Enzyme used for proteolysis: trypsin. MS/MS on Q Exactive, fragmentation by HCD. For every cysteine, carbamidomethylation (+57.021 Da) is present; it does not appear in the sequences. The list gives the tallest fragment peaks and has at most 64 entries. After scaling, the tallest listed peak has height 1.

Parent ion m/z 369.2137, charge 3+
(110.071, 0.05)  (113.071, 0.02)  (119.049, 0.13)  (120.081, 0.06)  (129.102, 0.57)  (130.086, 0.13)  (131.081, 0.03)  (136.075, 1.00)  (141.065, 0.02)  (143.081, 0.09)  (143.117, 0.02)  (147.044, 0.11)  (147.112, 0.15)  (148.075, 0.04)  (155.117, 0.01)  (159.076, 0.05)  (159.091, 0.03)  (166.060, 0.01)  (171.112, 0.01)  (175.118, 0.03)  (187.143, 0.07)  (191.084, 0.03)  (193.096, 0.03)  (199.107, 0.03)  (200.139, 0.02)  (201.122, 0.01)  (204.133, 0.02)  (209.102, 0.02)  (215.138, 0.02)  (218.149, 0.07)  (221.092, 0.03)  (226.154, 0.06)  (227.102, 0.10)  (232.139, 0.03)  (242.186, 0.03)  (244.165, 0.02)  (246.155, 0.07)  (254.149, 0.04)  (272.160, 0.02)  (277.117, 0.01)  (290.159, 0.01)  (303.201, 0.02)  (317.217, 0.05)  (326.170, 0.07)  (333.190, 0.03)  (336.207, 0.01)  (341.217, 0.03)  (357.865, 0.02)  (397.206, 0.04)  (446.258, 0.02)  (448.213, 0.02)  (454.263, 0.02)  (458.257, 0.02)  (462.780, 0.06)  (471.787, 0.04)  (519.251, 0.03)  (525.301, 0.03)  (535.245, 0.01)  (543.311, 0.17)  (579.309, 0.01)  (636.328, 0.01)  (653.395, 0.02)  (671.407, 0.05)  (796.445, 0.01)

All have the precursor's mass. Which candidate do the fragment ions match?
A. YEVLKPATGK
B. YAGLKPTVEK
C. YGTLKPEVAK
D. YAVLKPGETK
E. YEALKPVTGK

Answer: C

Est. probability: 0.99
Peak labels: 147.11 [y1], 218.15 [y2], 317.22 [y3], 446.26 [y4], 543.31 [y5], 272.16 [y5(2+)], 671.41 [y6], 336.21 [y6(2+)], 471.79 [y9(2+)], 221.09 [b2], 129.10 [y1-H2O], 130.09 [y1-NH3], 200.14 [y2-H2O], 201.12 [y2-NH3], 525.30 [y5-H2O], 653.40 [y6-H2O], 462.78 [y9-H2O(2+)], 193.10 [a2], 131.08 [internal GT-CO], 141.07 [internal GT-H2O], 143.12 [internal VA-CO], 159.08 [internal GT], 171.11 [internal VA], 187.14 [internal TL-CO], 199.11 [internal PE-CO], 215.14 [internal TL], 226.15 [internal KP], 227.10 [internal PE], 242.19 [internal LK], 326.17 [internal PEV], 397.21 [internal PEVA], 454.26 [internal KPEV], 136.08 [immonium Y]